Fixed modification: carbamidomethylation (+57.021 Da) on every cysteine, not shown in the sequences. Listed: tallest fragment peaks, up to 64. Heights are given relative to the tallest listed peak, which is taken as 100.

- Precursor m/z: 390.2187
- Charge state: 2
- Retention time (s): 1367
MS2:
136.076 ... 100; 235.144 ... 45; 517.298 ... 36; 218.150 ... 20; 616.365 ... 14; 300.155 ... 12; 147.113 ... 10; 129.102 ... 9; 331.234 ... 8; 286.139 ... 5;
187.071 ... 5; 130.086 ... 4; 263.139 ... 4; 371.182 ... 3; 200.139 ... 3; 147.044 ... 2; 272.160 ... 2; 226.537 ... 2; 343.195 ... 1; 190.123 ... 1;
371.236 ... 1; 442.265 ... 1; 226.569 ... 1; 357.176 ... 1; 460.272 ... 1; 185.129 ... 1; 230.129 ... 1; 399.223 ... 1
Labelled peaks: 147.113: y1 +K, 218.150: y2 +A, 331.234: y3 +I, 460.272: y4 +E, 517.298: y5 +G, 616.365: y6 +V, 263.139: b2 +YV, 129.102: y1-H2O, 130.086: y1-NH3, 200.139: y2-H2O, 442.265: y4-H2O, 235.144: a2, 185.129: int(IA), 187.071: int(GE), 286.139: int(VGE), 300.155: int(GEI), 399.223: int(VGEI), 136.076: imm Y
Top hit: YVGEIAK
Estimated confidence: 99%
Matched intensity: 94%
Bond coverage: 6 of 6
Protein match: Amino acid/amide ABC transporter substrate-binding protein, HAAT family (Ferpe_0633, H9UB69)
Position in protein: 157-163
Precursor neutral mass: 778.423 Da
Order taken from the database: none

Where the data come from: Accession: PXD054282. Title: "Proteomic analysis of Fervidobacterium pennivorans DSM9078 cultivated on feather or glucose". The analysed material came from Fervidobacterium pennivorans DSM 9078. Conditions of this sample: strain: DSM 9078; genome: CP003260. For digestion, trypsin was used. The mass spectrometer used for acquisition was Orbitrap Exploris 480.